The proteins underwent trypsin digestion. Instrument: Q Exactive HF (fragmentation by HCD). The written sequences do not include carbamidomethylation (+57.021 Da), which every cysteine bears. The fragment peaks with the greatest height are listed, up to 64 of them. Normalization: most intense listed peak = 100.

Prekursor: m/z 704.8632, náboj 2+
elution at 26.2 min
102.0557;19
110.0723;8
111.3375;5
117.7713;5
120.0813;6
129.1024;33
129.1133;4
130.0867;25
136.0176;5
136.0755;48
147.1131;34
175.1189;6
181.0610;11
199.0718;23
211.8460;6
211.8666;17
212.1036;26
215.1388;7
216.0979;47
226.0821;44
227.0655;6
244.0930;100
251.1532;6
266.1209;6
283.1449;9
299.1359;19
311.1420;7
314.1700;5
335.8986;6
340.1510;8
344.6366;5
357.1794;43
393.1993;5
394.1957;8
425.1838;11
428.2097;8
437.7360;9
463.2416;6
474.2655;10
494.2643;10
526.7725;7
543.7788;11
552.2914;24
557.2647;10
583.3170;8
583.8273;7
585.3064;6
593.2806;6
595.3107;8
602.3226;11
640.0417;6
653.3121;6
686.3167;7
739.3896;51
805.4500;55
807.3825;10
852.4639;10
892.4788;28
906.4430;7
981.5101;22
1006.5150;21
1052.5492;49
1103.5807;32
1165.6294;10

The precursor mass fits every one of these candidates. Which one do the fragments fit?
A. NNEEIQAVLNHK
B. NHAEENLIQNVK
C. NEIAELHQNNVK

C, which is NEIAELHQNNVK. Matched b and y ions by option: 1 for A, 1 for B and 14 for C.

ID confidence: confident
Assignments:
147.1131: y1
474.2655: y4
602.3226: y5
739.3896: y6
852.4639: y7
981.5101: y8
1052.5492: y9
526.7725: y9++
1165.6294: y10
583.3170: y10++
244.0930: b2
357.1794: b3
428.2097: b4
557.2647: b5
129.1024: y1-H2O
130.0867: y1-NH3
585.3064: y5-NH3
226.0821: b2-H2O
227.0655: b2-NH3
340.1510: b3-NH3
653.3121: b6-NH3
216.0979: a2
314.1700: int. EIA
102.0557: immonium E
110.0723: immonium H